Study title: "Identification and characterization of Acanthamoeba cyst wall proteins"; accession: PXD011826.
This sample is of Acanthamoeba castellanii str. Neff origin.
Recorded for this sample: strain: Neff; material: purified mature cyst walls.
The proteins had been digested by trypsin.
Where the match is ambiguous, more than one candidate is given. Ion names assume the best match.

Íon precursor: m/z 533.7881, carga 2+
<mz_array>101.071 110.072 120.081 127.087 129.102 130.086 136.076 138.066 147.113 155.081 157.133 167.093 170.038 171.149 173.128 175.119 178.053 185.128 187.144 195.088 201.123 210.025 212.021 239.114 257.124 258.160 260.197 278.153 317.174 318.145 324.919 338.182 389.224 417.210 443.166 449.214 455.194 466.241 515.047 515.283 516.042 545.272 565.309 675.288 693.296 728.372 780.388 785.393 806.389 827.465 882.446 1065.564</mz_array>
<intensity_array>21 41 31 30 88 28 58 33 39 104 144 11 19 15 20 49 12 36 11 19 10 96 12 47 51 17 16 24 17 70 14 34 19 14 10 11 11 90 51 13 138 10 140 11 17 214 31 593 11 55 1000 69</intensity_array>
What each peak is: 175.119 -> y1 +R | 338.182 -> y2 +Y | 466.241 -> y3 +Q | 565.309 -> y4 +V | 728.372 -> y5 +Y | 785.393 -> y6 +G | 882.446 -> y7 +P | 185.128 -> b2 +AL | 449.214 -> y3-NH3 | 157.133 -> a2 | 127.087 -> int(PG-CO) | 155.081 -> int(PG) | 318.145 -> int(PGY) | 417.210 -> int(PGYV) | 545.272 -> int(PGYVQ) | 101.071 -> imm. Q | 136.076 -> imm. Y
Plausible peptides:
1. ALPGYVQYR (high)
PTMs: none; Elemental formula: C50H75N13O13; Monoisotopic mass: 1065.5607 Da; Backbone bonds with an ion: 7 of 8; From protein: Transloconassociated protein subunit beta, putative (ACA1_087560, L8GTT4); Observed mass: 1065.562 Da; Residues whose order the peaks leave open: A1-L2